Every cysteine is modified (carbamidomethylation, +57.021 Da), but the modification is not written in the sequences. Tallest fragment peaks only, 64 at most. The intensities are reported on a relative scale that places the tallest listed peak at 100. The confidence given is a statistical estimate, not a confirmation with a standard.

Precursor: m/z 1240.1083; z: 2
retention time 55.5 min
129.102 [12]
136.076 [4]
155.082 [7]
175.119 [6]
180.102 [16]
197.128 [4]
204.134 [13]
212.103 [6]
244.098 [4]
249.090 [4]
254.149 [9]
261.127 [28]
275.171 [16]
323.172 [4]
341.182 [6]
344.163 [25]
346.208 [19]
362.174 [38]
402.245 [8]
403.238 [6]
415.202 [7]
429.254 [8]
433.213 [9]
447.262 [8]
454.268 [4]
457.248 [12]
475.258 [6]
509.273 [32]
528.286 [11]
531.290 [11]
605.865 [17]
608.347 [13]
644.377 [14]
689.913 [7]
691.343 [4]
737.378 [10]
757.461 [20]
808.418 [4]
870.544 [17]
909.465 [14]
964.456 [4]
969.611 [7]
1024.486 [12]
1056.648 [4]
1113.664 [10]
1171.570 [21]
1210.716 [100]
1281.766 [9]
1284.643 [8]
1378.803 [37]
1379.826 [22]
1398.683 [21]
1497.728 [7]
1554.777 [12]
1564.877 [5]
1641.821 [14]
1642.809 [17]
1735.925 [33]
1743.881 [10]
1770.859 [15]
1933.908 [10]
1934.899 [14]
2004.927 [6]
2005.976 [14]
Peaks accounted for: y2 +GK at 204.134; y3 +A at 275.171; y4 +A at 346.208; y5 +Y at 509.273; y6 +V at 608.347; y7 +E at 737.378; y8 +A at 808.418; y9 +T at 909.465; y10 +D at 1024.486; y11 +F at 1171.570; y12 +L at 1284.643; y13 +N at 1398.683; y15 +GV at 1554.777; y16 +S at 1641.821; y17 +E at 1770.859; y18 +Y at 1933.908; y19 +A at 2004.927; b2 +LM[+15.9949] at 261.127; b3 +T at 362.174; b4 +I at 475.258; y1-H2O at 129.102; b2-CH4SO at 197.128; b3-H2O at 344.163; b4-H2O at 457.248; b5-H2O at 528.286; b6-H2O at 691.343; b9-H2O at 964.456; a4 at 447.262; internal M[+15.9949]T at 249.090; internal M[+15.9949]TIA at 433.213; imm Y at 136.076; y18 isotope at 1934.899
Sequence: LM[+15.9949]TIAYESGVNLFDTAEVYAAGK
Estimated confidence: secure
Other candidates: none
Modifications: oxidation on M2
Monoisotopic mass: 2478.1988 Da
Source protein: Voltage-gated potassium channel subunit beta-1 (KCNAB1, Q14722)
Species: Homo sapiens
Order not shown by the fragments: L1-M2, G9-V10, G22-K23

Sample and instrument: This sample is of Homo sapiens origin. For digestion, trypsin was used. Peptide fragmentation: HCD.